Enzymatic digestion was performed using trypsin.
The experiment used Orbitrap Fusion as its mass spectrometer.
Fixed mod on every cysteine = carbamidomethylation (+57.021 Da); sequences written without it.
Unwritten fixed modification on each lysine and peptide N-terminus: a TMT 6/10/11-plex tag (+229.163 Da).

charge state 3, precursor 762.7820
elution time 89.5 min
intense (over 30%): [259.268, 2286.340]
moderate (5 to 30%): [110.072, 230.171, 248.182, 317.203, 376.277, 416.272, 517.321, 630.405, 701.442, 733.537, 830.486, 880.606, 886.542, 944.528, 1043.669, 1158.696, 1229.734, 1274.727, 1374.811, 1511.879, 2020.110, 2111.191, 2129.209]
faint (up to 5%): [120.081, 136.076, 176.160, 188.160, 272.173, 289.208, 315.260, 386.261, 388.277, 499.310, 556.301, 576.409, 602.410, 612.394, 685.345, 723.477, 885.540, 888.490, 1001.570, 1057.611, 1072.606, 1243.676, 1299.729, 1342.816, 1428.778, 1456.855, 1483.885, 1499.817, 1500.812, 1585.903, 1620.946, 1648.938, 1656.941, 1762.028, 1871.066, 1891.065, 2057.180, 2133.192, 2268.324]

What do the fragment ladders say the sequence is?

The precursor appears at m/z 762.7820 with charge 3+; its neutral mass is 2285.324 Da.

Starting from water plus a proton (19.018), the y series reads from the C-terminus:
y1 376.277: +357.259 = K(+229.16)
y2 733.537: +357.260 = K(+229.16)
y3 880.606: +147.069 = F
y4 1043.669: +163.063 = Y
y5 1158.696: +115.027 = D
y6 1229.734: +71.038 = A
y7 1342.816: +113.082 = L/I
y8 1456.855: +114.039 = N
y9 1585.903: +129.048 = E
y10 1656.941: +71.038 = A
y12 1871.066: +214.125 = a gap that could be L/I + T
End of the y ladder to MH+: 415.27 = a gap that could be S + V, after taking off the terminal +229.16

b ladder, read from the N-terminal end, beginning with a proton (1.007):
b1 317.203: +316.196 = S with the terminal +229.16
b2 416.272: +99.069 = V
b3 517.321: +101.049 = T
b4 630.405: +113.084 = L/I
b5 701.442: +71.037 = A
b6 830.486: +129.044 = E
b7 944.528: +114.042 = N
b8 1057.611: +113.083 = L/I
b(n) 1243.676: +186.065 = a gap that could be W, or A + D, or E + G

The spectrum matches SVTLAENLADYFKK, whose calculated mass is 2285.324 Da. These steps cannot tell L from I.

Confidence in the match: 0.99
Peak identities:
* 376.277 = y(1) +K
* 733.537 = y(2) +K
* 880.606 = y(3) +F
* 1043.669 = y(4) +Y
* 1158.696 = y(5) +D
* 1229.734 = y(6) +A
* 1342.816 = y(7) +L
* 1456.855 = y(8) +N
* 1585.903 = y(9) +E
* 1656.941 = y(10) +A
* 1871.066 = y(12) +TL
* 317.203 = b(1) +S
* 416.272 = b(2) +V
* 517.321 = b(3) +T
* 630.405 = b(4) +L
* 701.442 = b(5) +A
* 830.486 = b(6) +E
* 944.528 = b(7) +N
* 1057.611 = b(8) +L
* 1243.676 = b(10) +AD
* 499.310 = b(3)-H2O
* 612.394 = b(4)-H2O
* 289.208 = a(1)
* 388.277 = a(2)
* 602.410 = a(4)
* 2286.340 = p
* 120.081 = imm(F)
* 136.076 = imm(Y)
* 230.171 = tag ion